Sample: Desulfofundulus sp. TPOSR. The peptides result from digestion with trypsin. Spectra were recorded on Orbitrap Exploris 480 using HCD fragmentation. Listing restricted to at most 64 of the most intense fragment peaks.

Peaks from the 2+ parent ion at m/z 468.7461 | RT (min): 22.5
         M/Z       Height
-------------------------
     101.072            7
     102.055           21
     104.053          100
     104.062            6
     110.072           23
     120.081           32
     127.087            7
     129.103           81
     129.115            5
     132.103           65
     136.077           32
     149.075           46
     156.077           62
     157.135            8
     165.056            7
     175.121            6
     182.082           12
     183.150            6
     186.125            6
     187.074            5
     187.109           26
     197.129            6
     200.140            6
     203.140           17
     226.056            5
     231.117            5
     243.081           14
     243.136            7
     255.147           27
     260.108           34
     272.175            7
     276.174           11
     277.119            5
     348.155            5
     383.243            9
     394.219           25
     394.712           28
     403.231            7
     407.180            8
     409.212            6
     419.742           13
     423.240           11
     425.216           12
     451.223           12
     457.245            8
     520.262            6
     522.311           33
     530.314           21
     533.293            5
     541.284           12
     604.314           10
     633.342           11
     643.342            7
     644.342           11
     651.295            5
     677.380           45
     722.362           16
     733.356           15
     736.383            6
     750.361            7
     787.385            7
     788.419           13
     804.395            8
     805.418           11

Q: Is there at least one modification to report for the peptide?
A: No modification to report.

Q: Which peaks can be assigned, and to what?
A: {"156.08": "y1", "255.15": "y2", "383.24": "y3", "530.31": "y4", "677.38": "y5", "260.11": "b2", "407.18": "b3", "788.42": "y6-NH3", "394.71": "y6-NH3^2", "243.08": "b2-NH3", "423.24": "int FFK", "522.31": "int FFKV", "101.07": "imm Q", "104.05": "imm M", "110.07": "imm H", "120.08": "imm F"}

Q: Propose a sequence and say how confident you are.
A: MQFFKVH - 0.99

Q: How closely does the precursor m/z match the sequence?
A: The calculated m/z is 468.7416, so the error is +9.5 ppm.